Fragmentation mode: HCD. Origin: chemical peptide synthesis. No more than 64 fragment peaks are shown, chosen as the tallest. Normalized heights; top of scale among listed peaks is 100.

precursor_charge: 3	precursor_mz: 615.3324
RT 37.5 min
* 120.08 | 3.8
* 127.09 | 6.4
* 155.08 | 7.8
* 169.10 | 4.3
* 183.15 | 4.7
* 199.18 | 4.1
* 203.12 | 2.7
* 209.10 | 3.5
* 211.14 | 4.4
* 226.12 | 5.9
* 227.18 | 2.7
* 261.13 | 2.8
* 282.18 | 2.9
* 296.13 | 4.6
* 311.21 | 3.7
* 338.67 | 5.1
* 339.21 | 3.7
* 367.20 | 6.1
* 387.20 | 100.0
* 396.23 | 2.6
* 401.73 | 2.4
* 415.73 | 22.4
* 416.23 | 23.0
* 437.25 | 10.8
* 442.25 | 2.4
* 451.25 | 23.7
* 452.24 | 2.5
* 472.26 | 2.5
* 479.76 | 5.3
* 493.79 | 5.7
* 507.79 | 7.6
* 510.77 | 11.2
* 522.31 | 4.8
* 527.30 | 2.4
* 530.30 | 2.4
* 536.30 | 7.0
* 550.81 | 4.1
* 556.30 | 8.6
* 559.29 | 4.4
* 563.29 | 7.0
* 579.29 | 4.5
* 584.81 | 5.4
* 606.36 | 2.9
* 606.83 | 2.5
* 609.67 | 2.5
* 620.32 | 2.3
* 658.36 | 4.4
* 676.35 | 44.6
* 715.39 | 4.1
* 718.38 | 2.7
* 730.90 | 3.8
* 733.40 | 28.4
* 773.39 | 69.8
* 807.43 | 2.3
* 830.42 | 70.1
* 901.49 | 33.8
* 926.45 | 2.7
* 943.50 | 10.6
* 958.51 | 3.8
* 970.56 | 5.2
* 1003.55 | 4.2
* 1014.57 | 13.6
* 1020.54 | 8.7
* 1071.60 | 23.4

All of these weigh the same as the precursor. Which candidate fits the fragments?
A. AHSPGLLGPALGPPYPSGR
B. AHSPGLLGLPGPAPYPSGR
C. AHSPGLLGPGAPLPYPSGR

The answer is AHSPGLLGPALGPPYPSGR, option A. b and y ions matched: 23 for A, 11 for B and 14 for C.

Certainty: 0.99
Matched peaks: int PG-CO (127.09), int PG (155.08), int PA (169.10), int LL-CO (199.18), b_2+ (209.10), int GPA (226.12), int LL (227.18), int PAL (282.18), b_3+ (296.13), y_6++ (338.67), b_8++ (367.20), y_7++ (387.20), b_9++ (415.73), y_4+ (416.23), b_10-H2O++ (442.25), b_10++ (451.25), y_9++ (472.26), b_11++ (507.79), b_12-H2O++ (527.30), b_12++ (536.30), y_11++ (556.30), b_6+ (563.29), y_5+ (579.29), y_12++ (584.81), b_7-H2O+ (658.36), y_6+ (676.35), b_8-H2O+ (715.39), b_8+ (733.40), y_7+ (773.39), y_8+ (830.42), b_10+ (901.49), y_9+ (943.50), b_11+ (1014.57), b_12+ (1071.60)